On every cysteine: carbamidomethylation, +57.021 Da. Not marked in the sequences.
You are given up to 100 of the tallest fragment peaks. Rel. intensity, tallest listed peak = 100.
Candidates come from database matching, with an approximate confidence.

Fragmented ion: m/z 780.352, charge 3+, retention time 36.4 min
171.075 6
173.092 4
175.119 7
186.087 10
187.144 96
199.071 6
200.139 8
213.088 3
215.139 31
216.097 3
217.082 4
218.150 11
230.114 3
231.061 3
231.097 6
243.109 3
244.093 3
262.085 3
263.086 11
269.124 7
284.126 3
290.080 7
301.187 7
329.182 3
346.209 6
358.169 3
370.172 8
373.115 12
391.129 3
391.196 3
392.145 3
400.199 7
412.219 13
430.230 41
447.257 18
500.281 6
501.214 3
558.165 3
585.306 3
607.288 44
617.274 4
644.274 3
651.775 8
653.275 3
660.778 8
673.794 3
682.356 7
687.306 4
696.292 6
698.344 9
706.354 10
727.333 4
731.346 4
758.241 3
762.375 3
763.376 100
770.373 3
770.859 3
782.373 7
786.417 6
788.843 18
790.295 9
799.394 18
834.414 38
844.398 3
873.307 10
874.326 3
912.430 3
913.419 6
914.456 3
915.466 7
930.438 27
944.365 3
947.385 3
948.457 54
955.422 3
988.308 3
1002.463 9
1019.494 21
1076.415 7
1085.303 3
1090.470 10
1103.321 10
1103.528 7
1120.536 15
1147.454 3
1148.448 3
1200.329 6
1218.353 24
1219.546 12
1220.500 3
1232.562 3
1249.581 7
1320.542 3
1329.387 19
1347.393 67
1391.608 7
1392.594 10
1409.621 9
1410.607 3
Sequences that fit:
- KATEPGNTMCETANAGVCTQAK - 0.99
PTMs: only the fixed ones
Monoisotopic mass: 2338.0352 Da
Intensity explained: 60%
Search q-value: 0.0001
From protein: VSP (GL50803_0041472, A8BBQ0)
Position in protein: 97-118
Residues whose order the peaks leave open: K1-A2, P5-N7, A21-K22
Marked peaks:
  218.150 y2
  346.209 y3
  447.257 y4
  607.288 y5
  706.354 y6
  763.376 y7
  834.414 y8
  948.457 y9
  1019.494 y10
  1120.536 y11
  1249.581 y12
  1409.621 y13
  955.422 y18^2+
  200.139 b2
  301.187 b3
  430.230 b4
  698.344 b7
  799.394 b8
  400.199 b8^2+
  930.438 b9
  1090.470 b10
  1320.542 b12
  660.778 b12^2+
  1391.608 b13
  696.292 b13^2+
  788.843 b15^2+
  329.182 y3-NH3
  1002.463 y10-NH3
  1103.528 y11-NH3
  1232.562 y12-NH3
  1392.594 y13-NH3
  412.219 b4-H2O
  782.373 b8-NH3
  391.196 b8-H2O^2+
  912.430 b9-H2O
  913.419 b9-NH3
  651.775 b12-H2O^2+
  173.092 internal AT
  186.087 internal AN
  213.088 internal TE-H2O
  216.097 internal NT
  230.114 internal TQ
  231.097 internal TE
  243.109 internal NAG
  262.085 internal CT
  269.124 internal PGN
  284.126 internal EPG
  290.080 internal CE
  358.169 internal TANA
  370.172 internal PGNT
  373.115 internal CET-H2O
  391.129 internal CET
  501.214 internal PGNTM

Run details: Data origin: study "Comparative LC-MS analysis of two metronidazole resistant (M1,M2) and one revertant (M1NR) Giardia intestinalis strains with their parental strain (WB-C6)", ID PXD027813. In terms of species, the sample is from Giardia lamblia ATCC 50803. Trophozoites grown to 80% confluence in TYI-S-33, PBS-washed pellets lysed in octyl glucopyranoside/6 M urea, reduced, alkylated, on-filter trypsin digest; label-free 150 min C18 reversed-phase gradient on Q Exactive Plus Orbitrap. The sample: material: trophozoite cells; medium: TYI-S-33; strain: WB-C6; genotype: parental, metronidazole sensitive. Proteolytic enzyme: trypsin. Fragment spectra were generated by HCD and measured on Q Exactive Plus.